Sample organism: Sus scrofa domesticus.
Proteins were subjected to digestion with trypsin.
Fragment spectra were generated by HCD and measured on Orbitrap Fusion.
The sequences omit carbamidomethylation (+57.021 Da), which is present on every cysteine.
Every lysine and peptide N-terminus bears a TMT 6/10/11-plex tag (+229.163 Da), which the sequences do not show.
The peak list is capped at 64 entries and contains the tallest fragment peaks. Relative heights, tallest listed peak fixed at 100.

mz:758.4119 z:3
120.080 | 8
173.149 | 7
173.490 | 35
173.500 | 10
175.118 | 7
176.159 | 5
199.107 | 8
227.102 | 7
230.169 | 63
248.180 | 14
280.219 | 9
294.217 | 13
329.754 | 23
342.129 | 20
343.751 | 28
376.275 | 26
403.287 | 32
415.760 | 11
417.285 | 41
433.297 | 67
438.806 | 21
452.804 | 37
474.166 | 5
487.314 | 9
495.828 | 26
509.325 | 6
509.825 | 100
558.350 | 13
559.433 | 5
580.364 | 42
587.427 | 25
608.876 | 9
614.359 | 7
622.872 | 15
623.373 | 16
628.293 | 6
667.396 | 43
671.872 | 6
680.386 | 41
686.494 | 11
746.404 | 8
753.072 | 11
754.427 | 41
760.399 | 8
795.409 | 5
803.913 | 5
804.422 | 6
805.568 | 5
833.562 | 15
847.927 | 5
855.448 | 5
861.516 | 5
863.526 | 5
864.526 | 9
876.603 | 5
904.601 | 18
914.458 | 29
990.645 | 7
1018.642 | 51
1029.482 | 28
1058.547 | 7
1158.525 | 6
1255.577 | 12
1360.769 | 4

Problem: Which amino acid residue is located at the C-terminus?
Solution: Lysine, symbol K.

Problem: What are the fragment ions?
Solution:
  120.080 imm(F)
  199.107 int(PE-CO)
  227.102 int(PE)
  230.169 cleaved tag
  294.217 b1++
  342.129 int(PED)
  343.751 b2++
  376.275 y1+
  417.285 b3++
  433.297 y2+
  452.804 b4++
  509.825 b5++
  558.350 b6++
  559.433 a1+
  580.364 y3+
  587.427 b1+
  614.359 b7-NH3++
  622.872 b7++
  623.373 b7++ iso1
  628.293 y9++
  667.396 y4+
  671.872 b8-NH3++
  680.386 b8++
  686.494 b2+
  754.427 y5+
  760.399 b9++
  795.409 b10-NH3++
  803.913 b10++
  804.422 b10++ iso1
  805.568 a3+
  833.562 b3+
  876.603 a4+
  904.601 b4+
  914.458 y6+
  990.645 a5+
  1018.642 b5+
  1029.482 y7+
  1158.525 y8+
  1255.577 y9+

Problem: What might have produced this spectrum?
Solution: KVFANPEDCSSFGK
ID confidence: near certain

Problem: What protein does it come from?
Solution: Microsomal glutathione S-transferase 1 (MGST1, P79382), residues 42 to 55.

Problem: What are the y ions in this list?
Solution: y1, y2, y3, y4, y5, y6, y7, y8 and y9.